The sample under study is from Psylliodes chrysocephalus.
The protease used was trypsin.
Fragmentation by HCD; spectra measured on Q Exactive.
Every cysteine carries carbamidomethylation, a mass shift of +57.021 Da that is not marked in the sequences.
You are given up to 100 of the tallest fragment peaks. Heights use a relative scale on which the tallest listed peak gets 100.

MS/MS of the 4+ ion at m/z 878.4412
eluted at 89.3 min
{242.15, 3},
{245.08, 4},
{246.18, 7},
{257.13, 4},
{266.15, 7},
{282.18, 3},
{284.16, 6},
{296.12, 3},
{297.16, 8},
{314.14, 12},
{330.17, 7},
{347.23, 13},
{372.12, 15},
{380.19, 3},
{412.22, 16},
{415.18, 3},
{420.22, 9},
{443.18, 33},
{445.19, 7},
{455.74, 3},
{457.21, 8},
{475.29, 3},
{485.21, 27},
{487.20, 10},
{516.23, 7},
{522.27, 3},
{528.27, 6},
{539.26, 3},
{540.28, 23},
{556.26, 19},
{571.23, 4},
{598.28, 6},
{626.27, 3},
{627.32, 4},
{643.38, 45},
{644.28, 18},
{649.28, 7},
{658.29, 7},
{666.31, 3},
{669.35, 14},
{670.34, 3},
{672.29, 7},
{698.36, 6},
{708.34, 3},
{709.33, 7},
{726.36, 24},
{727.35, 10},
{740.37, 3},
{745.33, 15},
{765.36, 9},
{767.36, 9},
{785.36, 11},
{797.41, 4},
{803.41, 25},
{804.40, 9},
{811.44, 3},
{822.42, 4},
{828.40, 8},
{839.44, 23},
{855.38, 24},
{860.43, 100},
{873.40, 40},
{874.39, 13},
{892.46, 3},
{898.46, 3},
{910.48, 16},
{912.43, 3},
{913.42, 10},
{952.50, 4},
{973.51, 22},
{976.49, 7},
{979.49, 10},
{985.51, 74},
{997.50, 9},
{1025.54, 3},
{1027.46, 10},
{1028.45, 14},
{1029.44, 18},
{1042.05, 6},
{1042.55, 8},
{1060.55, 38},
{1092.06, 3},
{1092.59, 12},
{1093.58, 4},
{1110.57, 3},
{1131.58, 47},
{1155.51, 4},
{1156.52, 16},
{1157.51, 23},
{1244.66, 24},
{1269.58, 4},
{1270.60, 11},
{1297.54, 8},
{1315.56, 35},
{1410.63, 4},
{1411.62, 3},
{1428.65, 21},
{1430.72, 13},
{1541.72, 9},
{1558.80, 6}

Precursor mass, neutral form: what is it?
Applying (m/z − 1.00728) × 4 yields 3509.736 Da.

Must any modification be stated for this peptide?
No, nothing to report.

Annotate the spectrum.
246.18 (y2+), 347.23 (y3+), 475.29 (y4+), 643.38 (y6+), 803.41 (y7+), 860.43 (y8+), 973.51 (y9+), 1060.55 (y10+), 1131.58 (y11+), 1244.66 (y12+), 1430.72 (y13+), 1558.80 (y14+), 985.51 (y18++), 1042.05 (y19++), 330.17 (b3+), 445.19 (b4+), 516.23 (b5+), 745.33 (b7+), 873.40 (b9+), 1315.56 (b13+), 1428.65 (b14+), 1541.72 (b15+), 1042.55 (y10-H2O+), 522.27 (y10-NH3++), 976.49 (y18-H2O++), 626.27 (b6-H2O+), 855.38 (b9-H2O+), 1297.54 (b13-H2O+), 1410.63 (b14-H2O+), 1411.62 (b14-NH3+), 245.08 (internal DE), 257.13 (internal QQ), 266.15 (internal PSV-H2O), 284.16 (internal PSV), 296.12 (internal PTD-H2O), 297.16 (internal PAQ), 314.14 (internal PTD), 412.22 (internal PSVQ), 415.18 (internal EVDA), 443.18 (internal PTDE), 540.28 (internal PSVQQ), 556.26 (internal PTDEL), 726.36 (internal PSVQQW)

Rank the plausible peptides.
TEVDAQTGAPTDELIPSVQQWLASLGCPAQTVK
Conf.: 0.99

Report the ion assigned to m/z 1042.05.
Ion: y19++. m/z: 1042.05. Corresponds to the last 19 residues (IPSVQQWLASLGCPAQTVK), charge 2+.

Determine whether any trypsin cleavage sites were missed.
It has none.